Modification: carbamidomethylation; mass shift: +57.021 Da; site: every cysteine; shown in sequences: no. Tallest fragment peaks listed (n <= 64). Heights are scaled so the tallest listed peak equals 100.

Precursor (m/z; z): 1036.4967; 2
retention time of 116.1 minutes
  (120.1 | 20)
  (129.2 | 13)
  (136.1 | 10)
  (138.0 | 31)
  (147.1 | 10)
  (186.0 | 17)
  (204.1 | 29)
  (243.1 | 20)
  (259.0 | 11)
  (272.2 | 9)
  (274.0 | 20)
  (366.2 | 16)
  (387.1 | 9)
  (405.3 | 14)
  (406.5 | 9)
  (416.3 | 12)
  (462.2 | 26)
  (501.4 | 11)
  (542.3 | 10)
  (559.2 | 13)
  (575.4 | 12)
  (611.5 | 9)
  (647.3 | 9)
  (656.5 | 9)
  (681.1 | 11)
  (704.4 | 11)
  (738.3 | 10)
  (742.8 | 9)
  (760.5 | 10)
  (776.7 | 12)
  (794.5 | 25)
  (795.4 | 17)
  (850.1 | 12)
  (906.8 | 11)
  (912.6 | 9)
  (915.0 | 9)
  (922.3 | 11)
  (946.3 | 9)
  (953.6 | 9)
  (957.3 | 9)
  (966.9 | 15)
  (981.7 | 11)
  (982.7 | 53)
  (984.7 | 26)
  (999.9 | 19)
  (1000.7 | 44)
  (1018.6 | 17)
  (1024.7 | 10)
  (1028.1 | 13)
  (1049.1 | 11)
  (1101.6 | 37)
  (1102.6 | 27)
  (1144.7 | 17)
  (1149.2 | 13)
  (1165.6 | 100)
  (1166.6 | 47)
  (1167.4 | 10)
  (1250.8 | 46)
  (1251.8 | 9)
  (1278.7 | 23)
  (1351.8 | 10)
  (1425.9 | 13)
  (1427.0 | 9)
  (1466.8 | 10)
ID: IEFEQFLPM[+15.9949]M[+15.9949]QAISNNK
Confidence: very high
Elemental formula: C91H142N22O29S2; Precursor mass error: +1.6 ppm; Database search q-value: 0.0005; Neutral mass: 2070.979 Da; Order not fixed by the main ion series: I1-E2, F3-Q5, P8-A12, S14-N16
Labelled peaks: 147.1: y1 | 462.2: y4 | 575.4: y5 | 1165.6: y10 | 1278.7: y11 | 1425.9: y12 | 243.1: b2 | 647.3: b5 | 794.5: b6 | 129.2: y1-H2O | 501.4: b4-H2O | 120.1: F immonium | 795.4: b6 iso1 | 1166.6: y10 iso1 | 1427.0: y12 iso1

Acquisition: Sample species: Homo sapiens. Recorded for this sample: material: neuron-derived exosomes from blood plasma; clinical group: Parkinson disease; extract: L1CAM immunocapture, S-trap tryptic digest. The peptides come from proteins digested with trypsin. These are HCD spectra acquired on Orbitrap Fusion. Fragment m/z values are accurate only to about 0.5.